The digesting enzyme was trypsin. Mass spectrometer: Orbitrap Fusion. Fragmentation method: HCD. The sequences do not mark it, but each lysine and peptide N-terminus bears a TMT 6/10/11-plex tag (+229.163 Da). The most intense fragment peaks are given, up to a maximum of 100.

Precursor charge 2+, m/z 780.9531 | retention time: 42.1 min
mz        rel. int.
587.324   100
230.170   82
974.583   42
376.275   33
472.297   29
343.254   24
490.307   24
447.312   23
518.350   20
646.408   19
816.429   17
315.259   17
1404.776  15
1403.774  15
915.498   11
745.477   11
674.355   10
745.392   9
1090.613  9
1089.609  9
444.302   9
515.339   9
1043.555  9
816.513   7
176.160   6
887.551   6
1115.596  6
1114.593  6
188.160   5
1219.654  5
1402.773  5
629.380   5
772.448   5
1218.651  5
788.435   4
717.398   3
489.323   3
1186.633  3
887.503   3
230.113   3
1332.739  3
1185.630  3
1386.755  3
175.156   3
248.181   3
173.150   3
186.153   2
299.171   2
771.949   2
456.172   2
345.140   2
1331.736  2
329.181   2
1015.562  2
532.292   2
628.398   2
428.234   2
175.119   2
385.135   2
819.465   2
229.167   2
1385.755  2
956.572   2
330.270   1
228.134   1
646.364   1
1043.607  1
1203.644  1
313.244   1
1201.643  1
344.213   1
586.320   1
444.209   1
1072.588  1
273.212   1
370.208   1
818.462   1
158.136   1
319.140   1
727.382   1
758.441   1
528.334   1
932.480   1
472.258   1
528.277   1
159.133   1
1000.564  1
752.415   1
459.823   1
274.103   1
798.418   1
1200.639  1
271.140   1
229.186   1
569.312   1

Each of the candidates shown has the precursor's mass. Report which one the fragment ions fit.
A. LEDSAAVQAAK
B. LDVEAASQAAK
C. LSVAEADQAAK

It's A: LEDSAAVQAAK.

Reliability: 0.99
Annotation: 228.134 int VQ, 230.113 int SAA, 230.170 intact tag, 271.140 int QAA, 274.103 int DSA, 299.171 int AVQ, 315.259 a1, 329.181 int SAAV, 343.254 b1, 345.140 int DSAA, 370.208 int AAVQ, 376.275 y1, 444.302 a2, 447.312 y2, 472.297 b2, 518.350 y3, 569.312 b3-H2O, 587.324 b3, 628.398 y4-H2O, 629.380 y4-NH3, 646.364 a4, 646.408 y4, 674.355 b4, 717.398 a5, 727.382 b5-H2O, 745.392 b5, 745.477 y5, 771.949 p-H2O^2+, 788.435 a6, 798.418 b6-H2O, 816.429 b6, 816.513 y6, 887.503 a7, 887.551 y7, 915.498 b7, 956.572 y8-H2O, 974.583 y8, 1015.562 a8, 1043.555 b8, 1072.588 y9-NH3, 1089.609 y9, 1090.613 y9 iso1, 1114.593 b9, 1115.596 b9 iso1, 1185.630 b10, 1186.633 b10 iso1, 1200.639 y10-H2O, 1201.643 y10-H2O iso1, 1218.651 y10, 1219.654 y10 iso1